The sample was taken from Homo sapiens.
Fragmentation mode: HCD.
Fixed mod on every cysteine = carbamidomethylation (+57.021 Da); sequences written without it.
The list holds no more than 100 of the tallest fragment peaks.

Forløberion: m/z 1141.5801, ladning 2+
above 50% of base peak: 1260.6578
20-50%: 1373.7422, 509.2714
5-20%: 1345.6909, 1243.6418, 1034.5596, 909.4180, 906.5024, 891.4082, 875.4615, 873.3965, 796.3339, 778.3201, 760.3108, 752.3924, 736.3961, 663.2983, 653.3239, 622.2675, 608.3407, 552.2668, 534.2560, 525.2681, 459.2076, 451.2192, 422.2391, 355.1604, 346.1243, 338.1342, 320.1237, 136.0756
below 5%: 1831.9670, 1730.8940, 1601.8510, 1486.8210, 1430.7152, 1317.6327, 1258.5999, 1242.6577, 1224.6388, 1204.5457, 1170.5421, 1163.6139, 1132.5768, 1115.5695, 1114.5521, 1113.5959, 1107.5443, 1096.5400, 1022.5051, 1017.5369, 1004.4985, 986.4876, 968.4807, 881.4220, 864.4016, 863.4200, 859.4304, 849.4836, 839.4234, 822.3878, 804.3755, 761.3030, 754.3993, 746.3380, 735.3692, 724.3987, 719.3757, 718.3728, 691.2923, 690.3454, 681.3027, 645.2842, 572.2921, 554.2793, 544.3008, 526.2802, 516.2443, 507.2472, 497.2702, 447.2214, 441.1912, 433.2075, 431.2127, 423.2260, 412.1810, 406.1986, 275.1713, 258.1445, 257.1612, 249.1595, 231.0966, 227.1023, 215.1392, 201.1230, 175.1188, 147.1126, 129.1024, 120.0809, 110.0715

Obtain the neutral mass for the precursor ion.
Taking the proton mass 1.00728 off the m/z and then multiplying by 2 gives 2281.146 Da.

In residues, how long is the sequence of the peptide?
Number of residues: 20.

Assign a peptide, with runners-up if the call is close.
SSYLTEDILPEQGLQVSFQK
Confidence in the match: 0.99

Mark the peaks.
147.1126 is y1; 275.1713 is y2; 422.2391 is y3; 509.2714 is y4; 608.3407 is y5; 736.3961 is y6; 849.4836 is y7; 906.5024 is y8; 1034.5596 is y9; 1163.6139 is y10; 1260.6578 is y11; 1373.7422 is y12; 1486.8210 is y13; 1601.8510 is y14; 1730.8940 is y15; 338.1342 is b3; 451.2192 is b4; 552.2668 is b5; 681.3027 is b6; 796.3339 is b7; 909.4180 is b8; 1022.5051 is b9; 129.1024 is y1-H2O; 257.1612 is y2-H2O; 258.1445 is y2-NH3; 719.3757 is y6-NH3; 1017.5369 is y9-NH3; 1242.6577 is y11-H2O; 1243.6418 is y11-NH3; 320.1237 is b3-H2O; 433.2075 is b4-H2O; 534.2560 is b5-H2O; 663.2983 is b6-H2O; 778.3201 is b7-H2O; 891.4082 is b8-H2O; 1004.4985 is b9-H2O; 423.2260 is a4; 881.4220 is a8; 1132.5768 is prec-H2O++; 215.1392 is LT internal; 227.1023 is PE internal; 231.0966 is TE internal; 346.1243 is TED internal; 355.1604 is PEQ internal; 412.1810 is PEQG internal; 459.2076 is LTED internal; 507.2472 is YLTE internal; 525.2681 is PEQGL internal; 653.3239 is PEQGLQ internal; 120.0809 is Imm-F; 136.0756 is Imm-Y